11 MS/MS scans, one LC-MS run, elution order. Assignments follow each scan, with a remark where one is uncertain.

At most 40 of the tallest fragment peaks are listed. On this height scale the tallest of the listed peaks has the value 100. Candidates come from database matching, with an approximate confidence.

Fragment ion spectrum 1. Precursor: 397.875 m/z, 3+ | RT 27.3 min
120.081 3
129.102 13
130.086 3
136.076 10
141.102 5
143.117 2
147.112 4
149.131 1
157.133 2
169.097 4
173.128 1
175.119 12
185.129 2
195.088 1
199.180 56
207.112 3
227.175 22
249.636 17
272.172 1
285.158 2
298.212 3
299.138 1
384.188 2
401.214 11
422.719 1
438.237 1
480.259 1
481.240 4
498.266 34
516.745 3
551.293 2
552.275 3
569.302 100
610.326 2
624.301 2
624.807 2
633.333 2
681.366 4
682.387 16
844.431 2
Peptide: IAYYASKGYR (fairly high)
From protein: Transmembrane protein 230 (TMEM230, Q96A57); Position in protein: 99-108; Protein's organism: Homo sapiens
Labelled peaks:
120.081 3 n/a
129.102 13 n/a
130.086 3 n/a
136.076 10 imm. Y
141.102 5 n/a
143.117 2 n/a
147.112 4 n/a
149.131 1 n/a
157.133 2 a2
169.097 4 n/a
173.128 1 n/a
175.119 12 y1
185.129 2 b2
195.088 1 n/a
199.180 56 n/a
207.112 3 n/a
227.175 22 n/a
249.636 17 n/a
272.172 1 n/a
285.158 2 n/a
298.212 3 n/a
299.138 1 n/a
384.188 2 n/a
401.214 11 n/a
422.719 1 y7++
438.237 1 n/a
480.259 1 n/a
481.240 4 n/a
498.266 34 n/a
516.745 3 n/a
551.293 2 n/a
552.275 3 n/a
569.302 100 n/a
610.326 2 y5
624.301 2 n/a
624.807 2 n/a
633.333 2 n/a
681.366 4 y6
682.387 16 n/a
844.431 2 y7

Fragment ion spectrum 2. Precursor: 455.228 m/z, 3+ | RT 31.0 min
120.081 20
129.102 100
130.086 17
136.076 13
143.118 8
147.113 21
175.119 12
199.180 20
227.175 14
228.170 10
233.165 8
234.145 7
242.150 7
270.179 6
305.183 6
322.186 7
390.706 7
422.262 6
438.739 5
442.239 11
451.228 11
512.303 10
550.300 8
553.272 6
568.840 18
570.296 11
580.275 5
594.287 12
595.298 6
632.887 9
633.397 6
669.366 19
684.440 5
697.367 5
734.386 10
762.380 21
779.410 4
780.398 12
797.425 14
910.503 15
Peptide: DAKHTNFVEFR (fairly high)
From protein: AP-2 complex subunit sigma (AP2S1, P53680); Position in protein: 43-53; Protein's organism: Homo sapiens
Labelled peaks:
120.081 20 imm. F
129.102 100 n/a
130.086 17 n/a
136.076 13 n/a
143.118 8 n/a
147.113 21 n/a
175.119 12 y1
199.180 20 n/a
227.175 14 n/a
228.170 10 n/a
233.165 8 n/a
234.145 7 n/a
242.150 7 n/a
270.179 6 n/a
305.183 6 n/a
322.186 7 y2
390.706 7 n/a
422.262 6 n/a
438.739 5 n/a
442.239 11 n/a
451.228 11 y3
512.303 10 n/a
550.300 8 y4
553.272 6 b5
568.840 18 n/a
570.296 11 n/a
580.275 5 n/a
594.287 12 n/a
595.298 6 n/a
632.887 9 n/a
633.397 6 n/a
669.366 19 n/a
684.440 5 n/a
697.367 5 y5
734.386 10 n/a
762.380 21 n/a
779.410 4 n/a
780.398 12 n/a
797.425 14 n/a
910.503 15 n/a

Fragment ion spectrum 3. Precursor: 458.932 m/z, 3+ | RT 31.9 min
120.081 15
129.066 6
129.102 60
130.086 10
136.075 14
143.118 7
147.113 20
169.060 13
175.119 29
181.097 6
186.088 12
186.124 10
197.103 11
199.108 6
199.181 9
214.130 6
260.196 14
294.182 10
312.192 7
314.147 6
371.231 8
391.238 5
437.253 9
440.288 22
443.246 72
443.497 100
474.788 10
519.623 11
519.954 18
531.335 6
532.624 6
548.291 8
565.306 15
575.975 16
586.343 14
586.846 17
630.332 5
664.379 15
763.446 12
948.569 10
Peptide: GQQIGKVVQVYR (high)
Labelled peaks:
120.081 15 n/a
129.066 6 n/a
129.102 60 n/a
130.086 10 n/a
136.075 14 imm. Y
143.118 7 n/a
147.113 20 n/a
169.060 13 b2-NH3
175.119 29 y1
181.097 6 n/a
186.088 12 b2
186.124 10 n/a
197.103 11 n/a
199.108 6 n/a
199.181 9 n/a
214.130 6 n/a
260.196 14 n/a
294.182 10 n/a
312.192 7 n/a
314.147 6 b3
371.231 8 n/a
391.238 5 n/a
437.253 9 y3
440.288 22 n/a
443.246 72 n/a
443.497 100 n/a
474.788 10 y8++
519.623 11 n/a
519.954 18 n/a
531.335 6 y9++
532.624 6 n/a
548.291 8 y4-NH3
565.306 15 y4
575.975 16 n/a
586.343 14 n/a
586.846 17 y10-NH3++
630.332 5 n/a
664.379 15 y5
763.446 12 y6
948.569 10 y8

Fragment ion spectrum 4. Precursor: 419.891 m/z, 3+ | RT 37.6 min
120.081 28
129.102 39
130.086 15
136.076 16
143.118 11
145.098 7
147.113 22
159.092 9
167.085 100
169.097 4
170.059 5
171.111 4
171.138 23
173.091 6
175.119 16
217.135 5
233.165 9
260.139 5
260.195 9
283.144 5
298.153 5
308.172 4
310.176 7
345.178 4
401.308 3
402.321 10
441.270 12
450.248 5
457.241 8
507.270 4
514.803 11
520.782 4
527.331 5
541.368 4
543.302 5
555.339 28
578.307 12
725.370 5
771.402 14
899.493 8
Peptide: ATWKSNYFLK (high)
Labelled peaks:
120.081 28 imm. F
129.102 39 y1-H2O
130.086 15 y1-NH3
136.076 16 imm. Y
143.118 11 n/a
145.098 7 a2
147.113 22 y1
159.092 9 imm. W
167.085 100 n/a
169.097 4 n/a
170.059 5 n/a
171.111 4 n/a
171.138 23 n/a
173.091 6 b2
175.119 16 n/a
217.135 5 n/a
233.165 9 n/a
260.139 5 n/a
260.195 9 y2
283.144 5 n/a
298.153 5 n/a
308.172 4 n/a
310.176 7 n/a
345.178 4 n/a
401.308 3 n/a
402.321 10 n/a
441.270 12 n/a
450.248 5 y7++
457.241 8 n/a
507.270 4 n/a
514.803 11 n/a
520.782 4 n/a
527.331 5 n/a
541.368 4 n/a
543.302 5 y8++
555.339 28 n/a
578.307 12 n/a
725.370 5 n/a
771.402 14 y6
899.493 8 y7

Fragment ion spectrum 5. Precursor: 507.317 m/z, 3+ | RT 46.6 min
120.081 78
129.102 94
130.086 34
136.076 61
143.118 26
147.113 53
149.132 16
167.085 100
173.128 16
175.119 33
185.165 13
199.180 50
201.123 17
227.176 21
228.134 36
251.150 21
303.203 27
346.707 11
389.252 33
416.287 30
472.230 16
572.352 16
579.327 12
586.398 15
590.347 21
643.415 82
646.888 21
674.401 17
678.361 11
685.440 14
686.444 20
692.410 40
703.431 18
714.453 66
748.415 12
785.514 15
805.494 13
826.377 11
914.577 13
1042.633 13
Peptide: LLIHQSLAGGIIGVK as its M+1 isotope (fairly high)
Labelled peaks:
120.081 78 n/a
129.102 94 y1-H2O
130.086 34 y1-NH3
136.076 61 n/a
143.118 26 n/a
147.113 53 y1
149.132 16 n/a
167.085 100 n/a
173.128 16 SL-CO internal
175.119 33 n/a
185.165 13 n/a
199.180 50 a2
201.123 17 SL internal
227.176 21 b2
228.134 36 GGI internal
251.150 21 IH internal
303.203 27 y3
346.707 11 b6++
389.252 33 n/a
416.287 30 y4
472.230 16 n/a
572.352 16 n/a
579.327 12 n/a
586.398 15 y6
590.347 21 y12++
643.415 82 y7
646.888 21 y13++
674.401 17 b6-H2O
678.361 11 n/a
685.440 14 n/a
686.444 20 n/a
692.410 40 b6
703.431 18 y14++
714.453 66 y8
748.415 12 n/a
785.514 15 n/a
805.494 13 b7
826.377 11 n/a
914.577 13 y10
1042.633 13 y11

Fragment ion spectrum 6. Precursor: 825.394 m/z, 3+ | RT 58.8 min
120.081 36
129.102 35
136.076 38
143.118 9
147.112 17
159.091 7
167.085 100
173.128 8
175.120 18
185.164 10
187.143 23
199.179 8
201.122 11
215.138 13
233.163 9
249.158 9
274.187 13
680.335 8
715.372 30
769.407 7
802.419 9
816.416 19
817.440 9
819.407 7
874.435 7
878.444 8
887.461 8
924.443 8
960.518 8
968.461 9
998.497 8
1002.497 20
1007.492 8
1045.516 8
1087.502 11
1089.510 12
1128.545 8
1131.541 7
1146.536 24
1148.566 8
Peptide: TLFGKMMDYLQGSGETPQTDVR (fairly high)
From protein: Neutral alpha-glucosidase AB (GANAB, Q14697); Position in protein: 333-354; Protein's organism: Homo sapiens
Labelled peaks:
120.081 36 imm. F
129.102 35 n/a
136.076 38 imm. Y
143.118 9 n/a
147.112 17 n/a
159.091 7 n/a
167.085 100 n/a
173.128 8 n/a
175.120 18 y1
185.164 10 n/a
187.143 23 a2
199.179 8 n/a
201.122 11 n/a
215.138 13 b2
233.163 9 n/a
249.158 9 n/a
274.187 13 y2
680.335 8 n/a
715.372 30 y6
769.407 7 n/a
802.419 9 n/a
816.416 19 y7
817.440 9 n/a
819.407 7 n/a
874.435 7 n/a
878.444 8 n/a
887.461 8 n/a
924.443 8 b8
960.518 8 n/a
968.461 9 n/a
998.497 8 n/a
1002.497 20 y9
1007.492 8 n/a
1045.516 8 n/a
1087.502 11 b9
1089.510 12 y10
1128.545 8 y11-H2O
1131.541 7 n/a
1146.536 24 y11
1148.566 8 n/a

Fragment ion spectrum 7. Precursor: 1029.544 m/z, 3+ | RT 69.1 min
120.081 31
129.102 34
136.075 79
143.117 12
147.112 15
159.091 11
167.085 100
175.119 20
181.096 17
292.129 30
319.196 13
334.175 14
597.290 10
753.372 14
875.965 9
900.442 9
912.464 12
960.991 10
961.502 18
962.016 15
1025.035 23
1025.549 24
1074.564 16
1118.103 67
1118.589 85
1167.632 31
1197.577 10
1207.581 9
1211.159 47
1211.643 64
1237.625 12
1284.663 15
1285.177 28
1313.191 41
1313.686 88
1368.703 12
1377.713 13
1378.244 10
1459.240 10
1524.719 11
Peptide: GLYQGFSVSVQGIIIYRAAYFGVYDTAK (fairly high)
From protein: ADP/ATP translocase 3 (SLC25A6, P12236); Position in protein: 172-199; Protein's organism: Homo sapiens
Labelled peaks:
120.081 31 imm. F
129.102 34 y1-H2O
136.075 79 imm. Y
143.117 12 a2
147.112 15 y1
159.091 11 n/a
167.085 100 n/a
175.119 20 n/a
181.096 17 n/a
292.129 30 YQ internal
319.196 13 y3
334.175 14 b3
597.290 10 y5
753.372 14 y7
875.965 9 y15++
900.442 9 y8
912.464 12 n/a
960.991 10 n/a
961.502 18 n/a
962.016 15 n/a
1025.035 23 y18++
1025.549 24 n/a
1074.564 16 y19++
1118.103 67 y20++
1118.589 85 n/a
1167.632 31 b21++
1197.577 10 n/a
1207.581 9 n/a
1211.159 47 y22++
1211.643 64 n/a
1237.625 12 n/a
1284.663 15 y23++
1285.177 28 n/a
1313.191 41 y24++
1313.686 88 y24++ 13C
1368.703 12 y25-NH3++
1377.713 13 n/a
1378.244 10 n/a
1459.240 10 n/a
1524.719 11 y13

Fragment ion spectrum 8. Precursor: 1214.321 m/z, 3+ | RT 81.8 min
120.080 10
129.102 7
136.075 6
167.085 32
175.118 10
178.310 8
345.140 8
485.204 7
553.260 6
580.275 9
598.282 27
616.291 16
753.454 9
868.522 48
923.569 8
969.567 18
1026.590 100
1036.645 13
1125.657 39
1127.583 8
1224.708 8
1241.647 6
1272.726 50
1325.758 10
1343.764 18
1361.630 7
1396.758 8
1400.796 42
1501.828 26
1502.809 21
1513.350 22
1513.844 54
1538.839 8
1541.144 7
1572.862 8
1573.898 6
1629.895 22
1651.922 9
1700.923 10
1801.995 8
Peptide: LTGADGTPPGFLLKAVIGMTAGATGAFVGTPAEVALIR (fairly high)
From protein: Mitochondrial 2-oxoglutarate/malate carrier protein (SLC25A11, Q02978); Position in protein: 109-146; Protein's organism: Homo sapiens
Labelled peaks:
120.080 10 imm. F
129.102 7 n/a
136.075 6 n/a
167.085 32 n/a
175.118 10 y1
178.310 8 n/a
345.140 8 TGAD internal
485.204 7 n/a
553.260 6 n/a
580.275 9 n/a
598.282 27 b7-H2O
616.291 16 b7
753.454 9 y7-H2O
868.522 48 y8
923.569 8 n/a
969.567 18 y9
1026.590 100 y10
1036.645 13 n/a
1125.657 39 y11
1127.583 8 b12
1224.708 8 n/a
1241.647 6 n/a
1272.726 50 y12
1325.758 10 y13-H2O
1343.764 18 y13
1361.630 7 n/a
1396.758 8 n/a
1400.796 42 y14
1501.828 26 y15
1502.809 21 n/a
1513.350 22 y31++
1513.844 54 y31++ 13C
1538.839 8 b16
1541.144 7 n/a
1572.862 8 y16
1573.898 6 n/a
1629.895 22 y17
1651.922 9 b17
1700.923 10 y18
1801.995 8 y19

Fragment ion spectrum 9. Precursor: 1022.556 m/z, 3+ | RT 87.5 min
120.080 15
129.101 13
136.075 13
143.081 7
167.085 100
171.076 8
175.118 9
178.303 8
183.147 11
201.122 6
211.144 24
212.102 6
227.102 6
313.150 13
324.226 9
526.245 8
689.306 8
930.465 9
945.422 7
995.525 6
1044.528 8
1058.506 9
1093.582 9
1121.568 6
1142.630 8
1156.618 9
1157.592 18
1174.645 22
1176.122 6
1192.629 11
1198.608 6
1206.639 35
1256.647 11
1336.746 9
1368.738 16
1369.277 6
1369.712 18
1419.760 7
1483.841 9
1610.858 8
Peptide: AASTPLLPEVEAYLQLLVVIFM(+15.99)M(+15.99)NSKR (fairly high)
From protein: 26S proteasome non-ATPase regulatory subunit 3 (PSMD3, O43242); Position in protein: 154-180; Protein's organism: Homo sapiens
Labelled peaks:
120.080 15 imm. F
129.101 13 n/a
136.075 13 imm. Y
143.081 7 b2
167.085 100 n/a
171.076 8 n/a
175.118 9 y1
178.303 8 n/a
183.147 11 n/a
201.122 6 n/a
211.144 24 n/a
212.102 6 b3-H2O
227.102 6 n/a
313.150 13 b4-H2O
324.226 9 PLL internal
526.245 8 PEVEA internal
689.306 8 PEVEAY internal
930.465 9 n/a
945.422 7 y7
995.525 6 n/a
1044.528 8 n/a
1058.506 9 y8
1093.582 9 y18++
1121.568 6 n/a
1142.630 8 n/a
1156.618 9 n/a
1157.592 18 y9
1174.645 22 n/a
1176.122 6 n/a
1192.629 11 n/a
1198.608 6 n/a
1206.639 35 y20++
1256.647 11 y10
1336.746 9 n/a
1368.738 16 n/a
1369.277 6 n/a
1369.712 18 y11
1419.760 7 n/a
1483.841 9 n/a
1610.858 8 y13

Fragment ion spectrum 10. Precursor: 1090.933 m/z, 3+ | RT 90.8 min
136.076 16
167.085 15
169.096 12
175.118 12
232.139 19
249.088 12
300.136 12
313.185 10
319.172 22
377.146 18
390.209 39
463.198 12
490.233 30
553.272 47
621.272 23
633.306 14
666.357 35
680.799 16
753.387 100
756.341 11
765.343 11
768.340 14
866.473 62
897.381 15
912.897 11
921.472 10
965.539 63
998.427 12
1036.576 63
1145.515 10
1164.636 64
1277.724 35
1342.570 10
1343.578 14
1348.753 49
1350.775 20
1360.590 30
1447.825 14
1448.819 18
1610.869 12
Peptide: LFYTSNIPIILQSALVSNLYVISQM(+15.99)LSAR (low)
Labelled peaks:
136.076 16 imm. Y
167.085 15 n/a
169.096 12 n/a
175.118 12 y1
232.139 19 n/a
249.088 12 n/a
300.136 12 n/a
313.185 10 n/a
319.172 22 n/a
377.146 18 n/a
390.209 39 n/a
463.198 12 n/a
490.233 30 n/a
553.272 47 n/a
621.272 23 n/a
633.306 14 n/a
666.357 35 n/a
680.799 16 n/a
753.387 100 n/a
756.341 11 n/a
765.343 11 n/a
768.340 14 n/a
866.473 62 n/a
897.381 15 n/a
912.897 11 n/a
921.472 10 y8
965.539 63 n/a
998.427 12 n/a
1036.576 63 n/a
1145.515 10 n/a
1164.636 64 n/a
1277.724 35 n/a
1342.570 10 n/a
1343.578 14 n/a
1348.753 49 n/a
1350.775 20 n/a
1360.590 30 n/a
1447.825 14 n/a
1448.819 18 n/a
1610.869 12 n/a

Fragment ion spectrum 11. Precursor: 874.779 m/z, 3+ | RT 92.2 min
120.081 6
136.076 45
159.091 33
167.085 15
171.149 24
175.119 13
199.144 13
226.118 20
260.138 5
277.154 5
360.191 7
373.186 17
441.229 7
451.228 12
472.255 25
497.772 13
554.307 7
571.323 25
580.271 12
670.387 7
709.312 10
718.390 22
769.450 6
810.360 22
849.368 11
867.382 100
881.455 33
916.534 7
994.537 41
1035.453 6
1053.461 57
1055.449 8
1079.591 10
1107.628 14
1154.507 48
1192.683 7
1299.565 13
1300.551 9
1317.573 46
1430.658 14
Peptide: VVPQFVVFYLIYTWGTEEFER (high)
From protein: Cytochrome b-c1 complex subunit 8 (UQCRQ, O14949); Position in protein: 49-69; Protein's organism: Homo sapiens
Labelled peaks:
120.081 6 imm. F
136.076 45 imm. Y
159.091 33 imm. W
167.085 15 n/a
171.149 24 a2
175.119 13 y1
199.144 13 b2
226.118 20 y3++
260.138 5 n/a
277.154 5 YL internal
360.191 7 n/a
373.186 17 PQF internal
441.229 7 n/a
451.228 12 y3
472.255 25 VPQF internal
497.772 13 n/a
554.307 7 n/a
571.323 25 b5
580.271 12 y4
670.387 7 b6
709.312 10 y5
718.390 22 PQFVVF internal
769.450 6 n/a
810.360 22 y6
849.368 11 y7-H2O
867.382 100 y7
881.455 33 n/a
916.534 7 b8
994.537 41 n/a
1035.453 6 y8-H2O
1053.461 57 y8
1055.449 8 n/a
1079.591 10 b9
1107.628 14 n/a
1154.507 48 y9
1192.683 7 b10
1299.565 13 y10-H2O
1300.551 9 y10-NH3
1317.573 46 y10
1430.658 14 y11

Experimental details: Sample source (organism): Homo sapiens. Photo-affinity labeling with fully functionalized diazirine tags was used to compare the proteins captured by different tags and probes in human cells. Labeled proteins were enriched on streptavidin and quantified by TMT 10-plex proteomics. Proteins were cut into peptides with trypsin. Instrument: Orbitrap Fusion Lumos, HCD.